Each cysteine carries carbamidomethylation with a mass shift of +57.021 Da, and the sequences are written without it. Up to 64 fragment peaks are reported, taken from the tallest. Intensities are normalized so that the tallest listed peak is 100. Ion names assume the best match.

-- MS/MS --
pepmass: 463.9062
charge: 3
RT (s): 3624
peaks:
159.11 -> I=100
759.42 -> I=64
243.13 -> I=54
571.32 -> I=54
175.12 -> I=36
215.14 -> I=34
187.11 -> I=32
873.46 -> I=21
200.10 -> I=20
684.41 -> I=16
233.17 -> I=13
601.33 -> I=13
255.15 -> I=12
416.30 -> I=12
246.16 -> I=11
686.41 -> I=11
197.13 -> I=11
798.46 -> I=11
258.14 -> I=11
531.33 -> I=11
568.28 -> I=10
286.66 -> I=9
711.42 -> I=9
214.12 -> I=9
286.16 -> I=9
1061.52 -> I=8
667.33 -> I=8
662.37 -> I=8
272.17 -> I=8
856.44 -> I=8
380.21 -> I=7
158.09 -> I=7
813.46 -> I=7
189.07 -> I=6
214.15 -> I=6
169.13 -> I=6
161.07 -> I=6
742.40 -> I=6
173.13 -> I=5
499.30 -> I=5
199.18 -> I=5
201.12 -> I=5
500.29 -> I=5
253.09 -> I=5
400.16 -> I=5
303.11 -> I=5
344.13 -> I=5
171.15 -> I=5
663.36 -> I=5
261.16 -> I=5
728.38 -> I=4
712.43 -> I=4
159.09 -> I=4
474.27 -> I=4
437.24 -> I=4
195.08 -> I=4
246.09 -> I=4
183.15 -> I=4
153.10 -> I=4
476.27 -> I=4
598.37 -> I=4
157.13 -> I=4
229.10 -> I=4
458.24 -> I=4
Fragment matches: y1 +R (175.12); y3 +LK (416.30); y4 +D (531.33); y5 +M (662.37); y6 +P (759.42); y6++ (380.21); y7 +N (873.46); y7++ (437.24); y9 +GM (1061.52); b2 +SV (187.11); b3 +A (258.14); y1-NH3 (158.09); y6-NH3 (742.40); y7-NH3 (856.44); a2 (159.11); GM-CO internal (161.07); GM internal (189.07); AAG internal (200.10); PM internal (229.10); MN internal (246.09); GMN internal (303.11); PMD internal (344.13); GMNP internal (400.16)
Best match: SVAAGMNPMDLKR (prob. 99%)
Modified residues: none
Monoisotopic mass: 1388.6904 Da
Mass error: +4.5 ppm
Matched intensity: 48%

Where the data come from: The enzyme used for digestion was trypsin. What were the spectra measured on? Q Exactive.